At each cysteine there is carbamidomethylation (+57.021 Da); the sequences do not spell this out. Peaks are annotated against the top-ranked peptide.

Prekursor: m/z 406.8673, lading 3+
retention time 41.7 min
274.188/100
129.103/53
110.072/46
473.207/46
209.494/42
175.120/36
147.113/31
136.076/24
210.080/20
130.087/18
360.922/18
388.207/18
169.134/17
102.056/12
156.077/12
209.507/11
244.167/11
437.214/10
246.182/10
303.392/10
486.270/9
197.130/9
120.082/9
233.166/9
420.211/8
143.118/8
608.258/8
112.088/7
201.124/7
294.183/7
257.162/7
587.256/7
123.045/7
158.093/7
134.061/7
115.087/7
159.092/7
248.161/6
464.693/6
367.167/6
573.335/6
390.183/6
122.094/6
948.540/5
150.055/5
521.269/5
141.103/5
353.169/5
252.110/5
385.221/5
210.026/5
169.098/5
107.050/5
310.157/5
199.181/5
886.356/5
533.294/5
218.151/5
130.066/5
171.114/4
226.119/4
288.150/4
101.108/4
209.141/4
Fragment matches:
102.056	Imm-E
112.088	Imm-R-17
158.093	y1-17
175.120	y1
257.162	y2-17
274.188	y2
288.150	b2
367.167	b5^2
464.693	b7-17^2
473.207	b7^2
486.270	y4
587.256	b4-17
Putative peptide: RMCREPDVR
Confidence: near certain
Other contenders: -
Mods: only the fixed ones
Formula: C47H83N19O15S2
Monoisotopic mass: 1217.5757 Da
Precursor mass error: +3.5 ppm
Matched intensity: 30%
Cleavages seen: 4 of 8
Stretches of unproven order: R1-M2, C3-E5, P6-D7

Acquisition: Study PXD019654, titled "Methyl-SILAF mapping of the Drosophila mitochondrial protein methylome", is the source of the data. The sample was taken from Drosophila melanogaster. Enzyme used for proteolysis: trypsin. The method of fragmentation was HCD.